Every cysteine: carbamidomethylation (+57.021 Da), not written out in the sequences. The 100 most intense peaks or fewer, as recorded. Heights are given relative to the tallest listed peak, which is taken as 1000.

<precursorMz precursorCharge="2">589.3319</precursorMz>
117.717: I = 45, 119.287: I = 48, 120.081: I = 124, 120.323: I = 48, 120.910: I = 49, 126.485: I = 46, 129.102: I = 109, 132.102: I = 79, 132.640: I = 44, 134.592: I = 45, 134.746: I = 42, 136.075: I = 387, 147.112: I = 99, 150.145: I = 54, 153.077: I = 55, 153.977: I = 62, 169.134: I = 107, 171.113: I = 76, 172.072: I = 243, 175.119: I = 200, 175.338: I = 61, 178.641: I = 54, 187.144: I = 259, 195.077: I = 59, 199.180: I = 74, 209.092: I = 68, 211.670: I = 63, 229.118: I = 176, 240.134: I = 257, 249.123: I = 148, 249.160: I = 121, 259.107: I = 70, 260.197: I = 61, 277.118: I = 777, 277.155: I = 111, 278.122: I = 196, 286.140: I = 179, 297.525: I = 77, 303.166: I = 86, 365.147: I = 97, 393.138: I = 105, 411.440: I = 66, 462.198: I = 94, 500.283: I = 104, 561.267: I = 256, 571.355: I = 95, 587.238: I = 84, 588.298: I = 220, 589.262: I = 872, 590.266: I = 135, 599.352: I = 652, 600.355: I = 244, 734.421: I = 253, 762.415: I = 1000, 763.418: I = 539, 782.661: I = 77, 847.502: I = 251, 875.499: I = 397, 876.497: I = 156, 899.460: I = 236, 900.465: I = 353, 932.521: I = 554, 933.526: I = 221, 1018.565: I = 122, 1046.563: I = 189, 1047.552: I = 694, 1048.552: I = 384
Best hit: RTEIVYLGNL
Chance of being right: 99%
Mods: none | Precursor mass error: -0.9 ppm | Bonds covered: 6 of 9 | Protein's organism: Flavobacterium johnsoniae | Neutral mass: 1176.649 Da
Peak assignments: 762.415 -> b6 | 599.352 -> b5 | 932.521 -> b8 | 763.418 -> b6 M+1 | 875.499 -> b7 | 136.075 -> imm(Y) | 734.421 -> a6 | 847.502 -> a7 | 600.355 -> b5 M+1 | 933.526 -> b8 M+1 | 1046.563 -> b9 | 286.140 -> y3-NH3 | 229.118 -> y2-NH3 | 876.497 -> b7 M+1 | 1018.565 -> a9 | 500.283 -> b4 | 571.355 -> a5 | 303.166 -> y3 | 132.102 -> y1

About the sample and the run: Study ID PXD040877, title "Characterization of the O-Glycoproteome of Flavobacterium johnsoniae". This sample is of Flavobacterium johnsoniae UW101 origin. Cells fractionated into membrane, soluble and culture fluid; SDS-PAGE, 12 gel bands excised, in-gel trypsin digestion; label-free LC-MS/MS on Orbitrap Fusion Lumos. Conditions of this sample: strain: UW101; extract: SDS-PAGE gel bands, trypsin digest. The proteins were cleaved with trypsin. Instrument used: Orbitrap Fusion Lumos.